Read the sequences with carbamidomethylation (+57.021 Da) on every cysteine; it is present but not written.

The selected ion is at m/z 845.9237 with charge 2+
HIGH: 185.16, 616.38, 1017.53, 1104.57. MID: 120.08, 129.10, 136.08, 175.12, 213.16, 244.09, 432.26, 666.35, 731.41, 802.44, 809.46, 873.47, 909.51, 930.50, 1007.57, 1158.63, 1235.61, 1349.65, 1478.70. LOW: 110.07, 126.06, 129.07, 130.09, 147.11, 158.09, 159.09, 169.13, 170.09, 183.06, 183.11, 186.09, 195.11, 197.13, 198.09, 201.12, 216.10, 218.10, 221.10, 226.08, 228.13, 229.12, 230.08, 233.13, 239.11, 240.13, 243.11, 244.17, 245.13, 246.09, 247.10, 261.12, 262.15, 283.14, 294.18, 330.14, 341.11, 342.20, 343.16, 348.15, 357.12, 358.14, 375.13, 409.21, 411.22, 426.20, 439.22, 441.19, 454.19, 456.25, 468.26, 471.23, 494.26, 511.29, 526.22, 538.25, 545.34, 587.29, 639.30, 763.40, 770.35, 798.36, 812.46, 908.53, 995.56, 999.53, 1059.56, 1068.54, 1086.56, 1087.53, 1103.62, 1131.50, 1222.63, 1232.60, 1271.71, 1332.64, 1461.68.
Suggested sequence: LVENMSSGAADALGLSR
Estimated probability: 99%
Modifications: none | Chemical formula: C69H119N21O26S | Theoretical neutral mass: 1689.8356 Da | Precursor mass error: -1.6 ppm | Share of listed intensity explained: 54% | Bonds covered: 13 of 16 | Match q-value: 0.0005 | Measured neutral mass: 1689.833 Da | Order not shown by the fragments: L1-V2, G8-A9, G14-L15
Ion assignments: 175.12 -> y1; 262.15 -> y2; 432.26 -> y4; 545.34 -> y5; 616.38 -> y6; 731.41 -> y7; 802.44 -> y8; 930.50 -> y10; 1017.53 -> y11; 1104.57 -> y12; 1235.61 -> y13; 1349.65 -> y14; 1478.70 -> y15; 213.16 -> b2; 342.20 -> b3; 456.25 -> b4; 587.29 -> b5; 158.09 -> y1-17; 245.13 -> y2-17; 999.53 -> y11-18; 1086.56 -> y12-18; 1087.53 -> y12-17; 439.22 -> b4-17; 185.16 -> a2; 129.07 -> int GA; 183.11 -> int LS-18; 198.09 -> int SGA-18; 201.12 -> int LS; 216.10 -> int SGA; 218.10 -> int NM-28; 226.08 -> int EN-18; 229.12 -> int VE; 244.09 -> int EN; 246.09 -> int NM; 343.16 -> int VEN; 357.12 -> int ENM-18; 375.13 -> int ENM

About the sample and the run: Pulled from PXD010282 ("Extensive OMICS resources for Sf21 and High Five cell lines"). Organisms in this study: Spodoptera frugiperda and Trichoplusia ni. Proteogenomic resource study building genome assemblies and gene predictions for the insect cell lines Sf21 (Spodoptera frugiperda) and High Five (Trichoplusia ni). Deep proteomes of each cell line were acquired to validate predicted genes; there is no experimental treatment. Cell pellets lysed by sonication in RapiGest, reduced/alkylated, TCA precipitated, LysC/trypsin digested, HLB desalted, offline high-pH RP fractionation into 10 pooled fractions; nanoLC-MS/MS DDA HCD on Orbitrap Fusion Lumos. The proteins were cleaved with trypsin. Multiply charged fragments may be listed at their singly charged m/z, since the data were charge-deconvoluted.